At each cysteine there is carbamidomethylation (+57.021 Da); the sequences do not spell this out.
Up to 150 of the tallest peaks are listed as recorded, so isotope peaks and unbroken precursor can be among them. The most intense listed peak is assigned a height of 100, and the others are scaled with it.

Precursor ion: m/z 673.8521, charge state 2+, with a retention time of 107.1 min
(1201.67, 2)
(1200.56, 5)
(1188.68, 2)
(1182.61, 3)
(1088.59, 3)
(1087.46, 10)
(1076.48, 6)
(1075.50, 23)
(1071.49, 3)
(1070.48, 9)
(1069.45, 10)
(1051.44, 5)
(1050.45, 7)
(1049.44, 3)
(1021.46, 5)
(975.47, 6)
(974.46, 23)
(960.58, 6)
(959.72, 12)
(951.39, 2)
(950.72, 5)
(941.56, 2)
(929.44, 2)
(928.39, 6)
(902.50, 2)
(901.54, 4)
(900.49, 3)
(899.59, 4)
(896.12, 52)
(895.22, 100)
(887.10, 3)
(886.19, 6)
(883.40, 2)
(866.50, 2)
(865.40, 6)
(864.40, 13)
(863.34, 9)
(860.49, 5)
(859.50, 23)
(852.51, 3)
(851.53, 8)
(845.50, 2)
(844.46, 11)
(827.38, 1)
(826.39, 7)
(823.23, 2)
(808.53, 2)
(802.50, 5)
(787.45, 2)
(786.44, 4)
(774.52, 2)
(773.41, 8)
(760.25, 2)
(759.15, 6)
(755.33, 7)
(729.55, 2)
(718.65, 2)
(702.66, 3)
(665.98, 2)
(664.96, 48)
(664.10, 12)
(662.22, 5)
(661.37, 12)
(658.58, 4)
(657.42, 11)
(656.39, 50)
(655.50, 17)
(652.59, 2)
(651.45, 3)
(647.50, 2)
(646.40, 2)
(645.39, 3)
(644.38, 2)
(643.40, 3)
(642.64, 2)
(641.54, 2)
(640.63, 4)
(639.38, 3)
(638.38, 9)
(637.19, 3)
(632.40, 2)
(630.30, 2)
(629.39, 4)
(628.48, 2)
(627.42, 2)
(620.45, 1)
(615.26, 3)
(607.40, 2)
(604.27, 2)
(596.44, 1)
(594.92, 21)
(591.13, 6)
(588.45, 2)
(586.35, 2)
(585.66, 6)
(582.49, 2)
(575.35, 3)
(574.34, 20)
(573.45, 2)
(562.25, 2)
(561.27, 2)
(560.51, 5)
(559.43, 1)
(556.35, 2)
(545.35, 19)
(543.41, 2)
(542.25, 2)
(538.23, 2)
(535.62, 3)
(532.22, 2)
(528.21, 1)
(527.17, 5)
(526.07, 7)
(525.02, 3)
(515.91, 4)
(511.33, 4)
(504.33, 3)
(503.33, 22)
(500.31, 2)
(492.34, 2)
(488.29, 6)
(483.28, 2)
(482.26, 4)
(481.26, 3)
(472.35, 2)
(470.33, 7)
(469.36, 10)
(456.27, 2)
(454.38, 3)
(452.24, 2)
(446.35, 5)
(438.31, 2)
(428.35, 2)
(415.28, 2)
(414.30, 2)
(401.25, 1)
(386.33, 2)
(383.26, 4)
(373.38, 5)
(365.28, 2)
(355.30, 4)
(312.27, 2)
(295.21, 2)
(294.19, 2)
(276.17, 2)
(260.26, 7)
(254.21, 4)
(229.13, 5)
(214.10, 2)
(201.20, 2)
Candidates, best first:
  ASLTDGEVAGWLK: 0.99
Modified residues: none
Elemental formula: C60H95N15O20
Monoisotopic mass: 1345.6878 Da
Precursor error: +1.4 ppm
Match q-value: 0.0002
Measured neutral mass: 1345.690 Da
Order not fixed by the main ion series: E7-V8
Peak assignments: b3-H2O (254.21); y2 (260.26); b4-H2O (355.30); y3 (446.35); b5 (488.29); y4 (503.33); y4 isotope (504.33); b6 (545.35); y5 (574.34); y5 isotope (575.35); y11²⁺ (594.92); y12²⁺ (638.38); b7-H2O or y6-NH3 (656.39); prec-H2O²⁺ (664.96); b8-H2O (755.33); b8 (773.41); b8 isotope (774.52); y7 (802.50); b9-H2O (826.39); b9-H2O isotope (827.38); b9 (844.46); b9 isotope (845.50); y8 (859.50); y8 isotope (860.49); b10 (901.54); b10 isotope (902.50); y9 (974.46); y9 isotope (975.47); b11-H2O (1069.45); y10 (1075.50); y10 isotope (1076.48); b11 (1087.46); b11 isotope (1088.59); b12-H2O (1182.61); b12 (1200.56); b12 isotope (1201.67)

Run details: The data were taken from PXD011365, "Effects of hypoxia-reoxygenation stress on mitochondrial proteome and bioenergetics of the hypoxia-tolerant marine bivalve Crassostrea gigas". The biological material was derived from Magallana gigas. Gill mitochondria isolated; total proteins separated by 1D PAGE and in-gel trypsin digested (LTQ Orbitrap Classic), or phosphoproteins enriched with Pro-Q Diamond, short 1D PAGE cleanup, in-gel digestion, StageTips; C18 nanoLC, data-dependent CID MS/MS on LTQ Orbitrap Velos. The sample: material: gill mitochondria; extract: phosphoprotein-enriched mitochondrial proteins. Protein digestion was performed with trypsin. Peptides were fragmented with CID. Expect fragment mass errors of up to 0.5 m/z.